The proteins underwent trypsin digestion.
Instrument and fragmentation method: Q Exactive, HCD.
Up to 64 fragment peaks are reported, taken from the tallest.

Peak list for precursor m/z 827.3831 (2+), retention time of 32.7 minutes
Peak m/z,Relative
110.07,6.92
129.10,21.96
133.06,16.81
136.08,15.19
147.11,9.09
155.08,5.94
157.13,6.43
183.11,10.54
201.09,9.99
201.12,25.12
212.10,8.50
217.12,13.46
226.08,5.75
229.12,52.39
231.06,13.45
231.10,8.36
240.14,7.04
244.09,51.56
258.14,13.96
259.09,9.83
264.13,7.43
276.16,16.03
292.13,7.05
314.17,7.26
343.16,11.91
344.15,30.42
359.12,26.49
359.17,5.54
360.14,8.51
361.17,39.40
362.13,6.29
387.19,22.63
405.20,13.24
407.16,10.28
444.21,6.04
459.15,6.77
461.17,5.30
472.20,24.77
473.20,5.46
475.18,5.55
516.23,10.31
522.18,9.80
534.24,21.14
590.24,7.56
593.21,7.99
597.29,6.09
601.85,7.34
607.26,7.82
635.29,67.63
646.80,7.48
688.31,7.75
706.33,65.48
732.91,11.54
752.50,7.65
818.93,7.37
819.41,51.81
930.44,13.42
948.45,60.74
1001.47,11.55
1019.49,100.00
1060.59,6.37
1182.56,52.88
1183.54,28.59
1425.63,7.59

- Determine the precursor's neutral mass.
  Taking the proton mass 1.00728 off the m/z and then multiplying by 2 gives 1652.752 Da.

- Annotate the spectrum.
  1019.49 (y9+), 635.29 (y5+), 706.33 (y6+), 948.45 (y8+), 1182.56 (y10+), 229.12 (b2+), 819.41 (y7+), 244.09 (DQ internal), 344.15 (b3+), 359.12 (DDQ internal), 201.12 (a2+), 472.20 (b4+), 387.19 (y3-H2O+), 129.10 (y1-H2O+), 534.24 (y4+), 276.16 (y2+), 136.08 (Imm-Y), 258.14 (y2-H2O+), 231.06 (DD internal), 405.20 (y3+), 1001.47 (b9-H2O+), 516.23 (y4-H2O+), 407.16 (DQY internal), 201.09 (AE internal), 259.09 (EE internal), 522.18 (DDQY internal), 147.11 (y1+), 360.14 (TEE internal), 231.10 (TE internal), 688.31 (y6-H2O+), 1425.63 (y12+), 646.80 (y11-H2O++), 264.13 (QY-CO internal), 314.17 (AEL internal), 292.13 (QY internal), 444.21 (a4+)

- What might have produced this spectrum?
    LDDQYAELATEEEK [firm]

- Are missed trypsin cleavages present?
  None.

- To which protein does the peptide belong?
  Heat shock protein Hsp88 (BJF96_g2480, A0A2J8CB36), residues 599 to 612.

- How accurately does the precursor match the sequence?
  Calculated m/z 827.3781 implies an error of +6.0 ppm.